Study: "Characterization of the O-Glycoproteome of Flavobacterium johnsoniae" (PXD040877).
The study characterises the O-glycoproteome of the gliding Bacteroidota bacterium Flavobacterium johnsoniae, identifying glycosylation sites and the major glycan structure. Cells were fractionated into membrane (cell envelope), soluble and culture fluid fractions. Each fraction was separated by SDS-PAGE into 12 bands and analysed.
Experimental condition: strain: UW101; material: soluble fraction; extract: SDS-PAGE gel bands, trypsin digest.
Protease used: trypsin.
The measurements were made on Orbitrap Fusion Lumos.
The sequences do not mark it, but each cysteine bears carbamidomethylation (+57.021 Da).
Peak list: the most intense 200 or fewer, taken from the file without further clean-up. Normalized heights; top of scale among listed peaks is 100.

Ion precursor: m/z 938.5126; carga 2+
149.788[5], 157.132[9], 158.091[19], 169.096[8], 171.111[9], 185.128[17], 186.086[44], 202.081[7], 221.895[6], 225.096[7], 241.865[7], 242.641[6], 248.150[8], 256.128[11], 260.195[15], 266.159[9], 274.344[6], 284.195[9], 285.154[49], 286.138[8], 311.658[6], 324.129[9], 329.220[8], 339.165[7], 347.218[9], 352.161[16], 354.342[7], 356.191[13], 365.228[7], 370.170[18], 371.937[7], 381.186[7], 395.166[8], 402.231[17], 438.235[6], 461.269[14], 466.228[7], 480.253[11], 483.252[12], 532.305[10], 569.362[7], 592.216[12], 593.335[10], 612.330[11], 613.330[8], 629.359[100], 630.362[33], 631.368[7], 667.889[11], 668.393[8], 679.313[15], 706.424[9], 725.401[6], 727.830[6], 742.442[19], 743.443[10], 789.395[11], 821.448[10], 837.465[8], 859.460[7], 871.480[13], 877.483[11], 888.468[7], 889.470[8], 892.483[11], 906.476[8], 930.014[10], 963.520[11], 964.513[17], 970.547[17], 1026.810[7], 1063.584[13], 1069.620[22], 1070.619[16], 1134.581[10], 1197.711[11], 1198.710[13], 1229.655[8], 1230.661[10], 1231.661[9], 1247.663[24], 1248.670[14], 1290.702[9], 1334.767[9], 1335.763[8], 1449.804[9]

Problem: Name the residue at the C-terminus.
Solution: Lysine [K].

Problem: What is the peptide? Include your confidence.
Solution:
* NAVAAN(deam)HKVVEIPASNLK, 99%

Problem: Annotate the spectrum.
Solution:
y6: 629.359
b3: 285.154
b2: 186.086
y6 isotope: 630.362
b12: 1247.663
y10: 1069.620
a2: 158.091
y7: 742.442
internal PASN: 370.170
y9: 970.547
y10 isotope: 1070.619
b7: 679.313
y2: 260.195
b12 isotope: 1248.670
y4: 461.269
y11 isotope: 1198.710
y8: 871.480
b4: 356.191
internal PASNL: 483.252
y6-NH3: 612.330
internal N(deam)HKV: 480.253
b8-H2O: 789.395
y11: 1197.711
y12²⁺: 667.889
internal PAS: 256.128
y7 isotope: 743.443
b12-H2O isotope: 1230.661
b11: 1134.581
y5: 532.305
internal AN(deam)H: 324.129
y12: 1334.767
b12-H2O 2nd isotope: 1231.661
internal AV: 171.111
internal HK: 266.159
y13: 1449.804
y12²⁺ isotope: 668.393
y16-NH3²⁺: 837.465
y12 isotope: 1335.763
b9-H2O isotope: 889.470
b9: 906.476
internal AAN(deam)H: 395.166
internal PA: 169.096
b12-H2O: 1229.655
y6-NH3 isotope: 613.330
y6 2nd isotope: 631.368
internal HKV: 365.228
internal SN: 202.081
b4-NH3: 339.165
b9-H2O: 888.468
internal N(deam)HK: 381.186
y13²⁺: 725.401

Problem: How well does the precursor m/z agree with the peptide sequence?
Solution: The error is -5.7 ppm, given a calculated m/z of 938.5180.